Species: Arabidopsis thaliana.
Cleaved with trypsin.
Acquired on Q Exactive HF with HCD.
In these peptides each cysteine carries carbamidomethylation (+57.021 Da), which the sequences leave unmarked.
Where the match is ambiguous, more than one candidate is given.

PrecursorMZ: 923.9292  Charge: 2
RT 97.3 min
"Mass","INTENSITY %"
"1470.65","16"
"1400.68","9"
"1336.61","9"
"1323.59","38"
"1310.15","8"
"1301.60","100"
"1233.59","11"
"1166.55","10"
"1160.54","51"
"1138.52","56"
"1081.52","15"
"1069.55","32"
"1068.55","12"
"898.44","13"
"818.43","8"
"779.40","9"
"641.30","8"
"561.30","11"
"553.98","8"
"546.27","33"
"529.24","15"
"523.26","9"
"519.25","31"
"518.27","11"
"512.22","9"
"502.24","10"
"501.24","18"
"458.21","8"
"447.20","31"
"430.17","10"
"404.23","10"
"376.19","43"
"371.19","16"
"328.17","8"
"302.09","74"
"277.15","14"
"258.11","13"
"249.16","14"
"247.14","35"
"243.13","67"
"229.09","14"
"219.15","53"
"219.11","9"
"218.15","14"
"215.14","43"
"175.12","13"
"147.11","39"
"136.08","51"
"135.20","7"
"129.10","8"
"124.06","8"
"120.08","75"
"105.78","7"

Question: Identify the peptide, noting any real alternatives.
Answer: FANNVYGGMQFVDWAK, firm

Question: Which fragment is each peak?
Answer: F immonium (120.08), y1-H2O (129.10), Y immonium (136.08), y1 (147.11), y2 (218.15), b2 (219.11), internal FV-CO (219.15), internal NN (229.09), internal FV (247.14), y3 (404.23), b4-NH3 (430.17), b4 (447.20), y4-H2O (501.24), a5 (518.27), y4 (519.25), b5-NH3 (529.24), b5 (546.27), y9 (1081.52), y10 (1138.52), y11 (1301.60), y12 (1400.68)

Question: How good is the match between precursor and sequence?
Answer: Computed m/z 923.9327, giving -3.8 ppm error.

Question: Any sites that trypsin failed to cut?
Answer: No missed cleavages.

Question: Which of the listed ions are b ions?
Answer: b2, b4 and b5.